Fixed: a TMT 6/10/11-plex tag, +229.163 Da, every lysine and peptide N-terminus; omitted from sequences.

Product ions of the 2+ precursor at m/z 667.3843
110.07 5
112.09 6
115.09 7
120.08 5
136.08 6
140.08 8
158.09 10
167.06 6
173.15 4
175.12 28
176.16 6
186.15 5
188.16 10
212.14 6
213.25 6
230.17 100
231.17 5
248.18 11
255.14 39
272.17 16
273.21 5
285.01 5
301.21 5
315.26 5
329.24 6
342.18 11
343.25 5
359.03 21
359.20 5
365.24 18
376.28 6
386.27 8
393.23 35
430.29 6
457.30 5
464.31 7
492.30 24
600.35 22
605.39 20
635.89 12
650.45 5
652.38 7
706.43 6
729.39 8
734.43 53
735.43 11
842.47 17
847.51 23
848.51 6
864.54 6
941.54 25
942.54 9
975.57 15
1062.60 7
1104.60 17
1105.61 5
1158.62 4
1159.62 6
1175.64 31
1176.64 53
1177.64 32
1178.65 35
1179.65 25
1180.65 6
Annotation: [(175.12, "y1 +R"), (359.03, "y3 +AL"), (650.45, "y5 +YQ"), (386.27, "b2 +GV"), (847.51, "b7"), (975.57, "b8 +Q"), (1159.62, "b10 +AL"), (158.09, "y1-NH3"), (342.18, "y3-NH3"), (136.08, "Y immonium"), (848.51, "b7 13C")]
Plausible peptides:
  GVLGAGYQALR 60%
  LQEETGAK 5%

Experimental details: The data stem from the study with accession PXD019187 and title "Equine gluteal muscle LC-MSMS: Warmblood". The sample was prepared from Equus caballus. Sample details: strain: Warmblood; material: gluteus medius muscle; mixed groups: myofibrillar myopathy and control horses in one TMT10 set; extract: RIPA buffer protein extract, tryptic peptides. Proteins were proteolysed with trypsin. The spectra were recorded on Q Exactive HF. MS2 resolution: low (0.5 m/z tolerance).